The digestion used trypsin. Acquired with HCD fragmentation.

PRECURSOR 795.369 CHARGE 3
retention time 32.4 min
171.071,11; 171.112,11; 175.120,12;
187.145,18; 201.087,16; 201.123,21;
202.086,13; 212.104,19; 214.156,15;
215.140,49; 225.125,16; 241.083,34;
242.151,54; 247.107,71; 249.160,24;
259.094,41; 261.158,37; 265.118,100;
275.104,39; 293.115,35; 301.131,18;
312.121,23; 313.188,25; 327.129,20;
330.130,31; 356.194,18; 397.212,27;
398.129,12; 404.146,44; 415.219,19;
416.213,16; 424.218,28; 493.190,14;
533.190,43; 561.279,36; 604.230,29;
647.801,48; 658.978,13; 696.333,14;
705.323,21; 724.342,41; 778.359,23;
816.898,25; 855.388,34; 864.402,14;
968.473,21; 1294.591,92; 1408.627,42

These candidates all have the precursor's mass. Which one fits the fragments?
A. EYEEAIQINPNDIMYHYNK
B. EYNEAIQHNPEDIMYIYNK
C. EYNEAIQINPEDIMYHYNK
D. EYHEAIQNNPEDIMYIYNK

EYEEAIQINPNDIMYHYNK, labeled A. b and y ions matched: 10 for A, 4 for B, 7 for C and 4 for D.

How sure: almost certain, 99%
Marked peaks:
- internal EA, 201.087
- internal NP, 212.104
- internal IQ-CO, 214.156
- internal EE-H2O, 241.083
- internal IQ, 242.151
- internal EE, 259.094
- y2, 261.158
- a2, 265.118
- b2-H2O, 275.104
- b2, 293.115
- internal YH, 301.131
- internal EEA-H2O, 312.121
- internal AIQ, 313.188
- internal PND, 327.129
- internal EEA, 330.130
- internal QIN, 356.194
- b3-H2O, 404.146
- y3, 424.218
- b4-H2O, 533.190
- y4, 561.279
- b5-H2O, 604.230
- y10++, 647.801
- y5, 724.342
- y6, 855.388
- y7, 968.473
- y10, 1294.591
- y11, 1408.627